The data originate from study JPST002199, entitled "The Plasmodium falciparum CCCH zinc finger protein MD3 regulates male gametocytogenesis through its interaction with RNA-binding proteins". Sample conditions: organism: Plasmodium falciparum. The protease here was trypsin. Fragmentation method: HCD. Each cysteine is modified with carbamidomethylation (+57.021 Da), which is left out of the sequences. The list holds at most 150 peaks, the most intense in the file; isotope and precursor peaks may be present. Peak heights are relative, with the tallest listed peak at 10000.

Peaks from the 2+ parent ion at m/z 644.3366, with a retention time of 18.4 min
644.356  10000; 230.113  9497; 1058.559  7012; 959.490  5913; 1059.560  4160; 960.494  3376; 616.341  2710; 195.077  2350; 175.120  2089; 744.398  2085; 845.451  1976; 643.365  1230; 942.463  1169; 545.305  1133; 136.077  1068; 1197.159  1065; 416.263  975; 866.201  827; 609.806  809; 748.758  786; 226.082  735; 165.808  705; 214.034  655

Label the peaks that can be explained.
[(175.120, "y1"), (230.113, "b2"), (416.263, "y3"), (545.305, "y4"), (616.341, "y5"), (744.398, "y6"), (845.451, "y7"), (942.463, "y8-NH3"), (959.490, "y8"), (960.494, "y8+i"), (1058.559, "y9"), (1059.560, "y9+i")]

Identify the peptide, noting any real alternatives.
TQVNTQAEQLR
Match probability: 99%
Alternative assignments: none in contention

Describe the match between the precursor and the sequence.
The calculated m/z equals 644.3362; accordingly, the error equals +0.6 ppm.